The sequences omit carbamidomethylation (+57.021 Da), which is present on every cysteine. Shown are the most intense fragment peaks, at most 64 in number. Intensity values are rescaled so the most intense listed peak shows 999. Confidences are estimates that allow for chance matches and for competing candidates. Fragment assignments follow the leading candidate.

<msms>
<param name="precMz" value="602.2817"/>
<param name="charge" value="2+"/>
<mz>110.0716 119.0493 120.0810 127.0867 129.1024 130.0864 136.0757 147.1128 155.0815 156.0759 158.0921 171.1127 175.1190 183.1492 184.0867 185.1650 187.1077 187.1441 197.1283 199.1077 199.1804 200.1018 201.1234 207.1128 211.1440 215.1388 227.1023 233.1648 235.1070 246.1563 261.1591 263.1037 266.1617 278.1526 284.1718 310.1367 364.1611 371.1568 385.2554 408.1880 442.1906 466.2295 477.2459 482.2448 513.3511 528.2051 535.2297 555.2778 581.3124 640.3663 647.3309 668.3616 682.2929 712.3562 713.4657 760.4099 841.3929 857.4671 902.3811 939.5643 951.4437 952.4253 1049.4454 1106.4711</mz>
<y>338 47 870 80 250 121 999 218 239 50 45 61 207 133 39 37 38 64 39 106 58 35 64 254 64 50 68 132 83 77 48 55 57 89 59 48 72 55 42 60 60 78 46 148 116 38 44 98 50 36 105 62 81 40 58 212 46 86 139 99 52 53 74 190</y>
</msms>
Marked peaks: y1 +K = 147.1128, y2 +M = 278.1526, y4 +GF = 482.2448, y5 +V = 581.3124, y6 +M = 712.3562, y7 +E = 841.3929, b2 +YA = 235.1070, y1-H2O = 129.1024, y1-NH3 = 130.0864, y8-H2O = 951.4437, y8-NH3 = 952.4253, a2 = 207.1128, internal AQ = 200.1018, immonium F = 120.0810, immonium Y = 136.0757
Rank 1: YAQEMVGFMK
How sure: 0.99
Elemental formula: C54H82N12O15S2; Precursor error: +2.0 ppm; Bonds covered: 7 of 9; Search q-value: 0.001; Source protein: Mitochondrial inner membrane protein OXA1L (LOC118274165, A0A2H1WF98); Residues: 178-187; Precursor neutral mass: 1202.549 Da

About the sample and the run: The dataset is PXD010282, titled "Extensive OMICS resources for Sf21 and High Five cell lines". Species listed for the study: Spodoptera frugiperda and Trichoplusia ni. The protease here was trypsin. The software merged each recognised isotope cluster into one peak at charge 1.